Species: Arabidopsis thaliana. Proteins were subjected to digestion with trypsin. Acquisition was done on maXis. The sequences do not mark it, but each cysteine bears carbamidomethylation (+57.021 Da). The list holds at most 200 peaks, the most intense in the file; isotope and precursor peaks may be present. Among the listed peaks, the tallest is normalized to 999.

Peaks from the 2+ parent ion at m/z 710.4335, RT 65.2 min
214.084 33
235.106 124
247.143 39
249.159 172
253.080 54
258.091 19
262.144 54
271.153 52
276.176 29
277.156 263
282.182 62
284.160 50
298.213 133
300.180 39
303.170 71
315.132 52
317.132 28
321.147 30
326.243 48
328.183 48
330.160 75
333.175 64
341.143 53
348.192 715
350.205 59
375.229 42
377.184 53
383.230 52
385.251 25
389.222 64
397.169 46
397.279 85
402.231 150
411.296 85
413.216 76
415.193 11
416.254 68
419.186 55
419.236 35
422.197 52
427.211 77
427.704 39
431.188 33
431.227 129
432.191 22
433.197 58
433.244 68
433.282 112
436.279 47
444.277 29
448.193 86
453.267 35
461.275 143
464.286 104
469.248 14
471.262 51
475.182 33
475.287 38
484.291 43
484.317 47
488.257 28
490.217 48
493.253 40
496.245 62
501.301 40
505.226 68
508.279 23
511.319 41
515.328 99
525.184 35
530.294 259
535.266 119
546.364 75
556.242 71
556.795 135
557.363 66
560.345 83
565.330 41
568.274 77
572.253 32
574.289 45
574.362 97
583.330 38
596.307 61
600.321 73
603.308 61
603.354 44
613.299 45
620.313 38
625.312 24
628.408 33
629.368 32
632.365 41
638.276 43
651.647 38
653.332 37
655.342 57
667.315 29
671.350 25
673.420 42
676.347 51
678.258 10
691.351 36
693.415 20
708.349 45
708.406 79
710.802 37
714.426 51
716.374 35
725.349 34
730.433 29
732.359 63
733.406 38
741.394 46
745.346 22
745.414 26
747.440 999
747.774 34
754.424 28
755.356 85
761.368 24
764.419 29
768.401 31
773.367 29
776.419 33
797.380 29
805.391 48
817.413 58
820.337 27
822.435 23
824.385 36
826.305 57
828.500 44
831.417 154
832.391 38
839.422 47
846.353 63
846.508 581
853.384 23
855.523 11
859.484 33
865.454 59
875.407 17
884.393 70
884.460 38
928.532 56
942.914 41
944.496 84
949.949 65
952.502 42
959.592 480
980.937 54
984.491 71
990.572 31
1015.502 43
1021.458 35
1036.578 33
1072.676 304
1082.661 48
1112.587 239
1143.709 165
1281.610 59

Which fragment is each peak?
{"464.286": "y4", "747.440": "y7", "846.508": "y8", "959.592": "y9", "1072.676": "y10", "1143.709": "y11", "277.156": "b2", "348.192": "b3", "461.275": "b4", "574.362": "b5", "673.420": "b6", "828.500": "y8-H2O", "249.159": "a2", "433.282": "a4", "546.364": "a5", "235.106": "YA internal", "247.143": "VF internal", "284.160": "VPS internal", "298.213": "ALL internal", "326.243": "LLV internal", "383.230": "VPSV internal", "397.279": "ALLV internal", "431.227": "PSVF internal", "433.244": "SVFV internal", "530.294": "PSVFV internal"}

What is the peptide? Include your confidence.
1. LYALLVPSVFVAK (0.99)

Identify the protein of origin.
Protein NUCLEOLAR COMPLEX ASSOCIATED 4 (NOC4, F4IMH3), residues 359 to 371 (other genes whose proteins hold it: 4).